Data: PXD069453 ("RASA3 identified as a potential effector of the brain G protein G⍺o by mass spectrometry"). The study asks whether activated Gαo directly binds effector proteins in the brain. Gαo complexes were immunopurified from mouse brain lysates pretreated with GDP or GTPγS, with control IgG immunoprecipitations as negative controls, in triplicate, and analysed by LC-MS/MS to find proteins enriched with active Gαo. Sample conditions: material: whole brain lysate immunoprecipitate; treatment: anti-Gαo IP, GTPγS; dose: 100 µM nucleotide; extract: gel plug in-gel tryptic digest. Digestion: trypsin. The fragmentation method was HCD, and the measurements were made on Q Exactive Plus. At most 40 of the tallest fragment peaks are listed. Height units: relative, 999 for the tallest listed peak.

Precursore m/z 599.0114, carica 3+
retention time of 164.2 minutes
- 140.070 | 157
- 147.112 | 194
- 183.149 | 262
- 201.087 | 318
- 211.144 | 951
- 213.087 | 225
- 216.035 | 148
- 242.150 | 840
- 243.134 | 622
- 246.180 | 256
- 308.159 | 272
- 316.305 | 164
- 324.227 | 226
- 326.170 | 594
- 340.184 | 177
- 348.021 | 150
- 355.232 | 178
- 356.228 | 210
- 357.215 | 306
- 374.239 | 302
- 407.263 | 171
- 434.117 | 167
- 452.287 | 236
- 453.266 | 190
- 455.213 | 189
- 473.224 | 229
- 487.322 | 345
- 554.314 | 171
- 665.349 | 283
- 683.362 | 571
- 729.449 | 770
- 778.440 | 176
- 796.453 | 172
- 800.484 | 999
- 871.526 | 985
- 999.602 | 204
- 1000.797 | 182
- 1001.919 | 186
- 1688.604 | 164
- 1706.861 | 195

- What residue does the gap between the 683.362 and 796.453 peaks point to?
  They sit 113.091 apart, and that matches leucine or isoleucine (L/I) (residue mass 113.084).

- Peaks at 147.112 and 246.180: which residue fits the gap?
  A difference of 99.068 is observed; it matches valine (V), residue mass 99.068.

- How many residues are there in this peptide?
  The peptide is 16 residues long.

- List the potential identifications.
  {"ETLEPLIQAAQ(deam)LLQVK": "near certain"}

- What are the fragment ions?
  147.112 is y1 | 246.180 is y2 | 374.239 is y3 | 487.322 is y4 | 729.449 is y6 | 800.484 is y7 | 871.526 is y8 | 473.224 is b4 | 683.362 is b6 | 796.453 is b7 | 356.228 is y3-18 | 357.215 is y3-17 | 213.087 is b2-18 | 326.170 is b3-18 | 455.213 is b4-18 | 665.349 is b6-18 | 778.440 is b7-18 | 183.149 is int. PL-28 | 201.087 is int. AQ(deam) | 211.144 is int. PL | 242.150 is int. IQ | 243.134 is int. LE | 324.227 is int. PLI | 340.184 is int. LEP | 355.232 is int. LIQ | 452.287 is int. PLIQ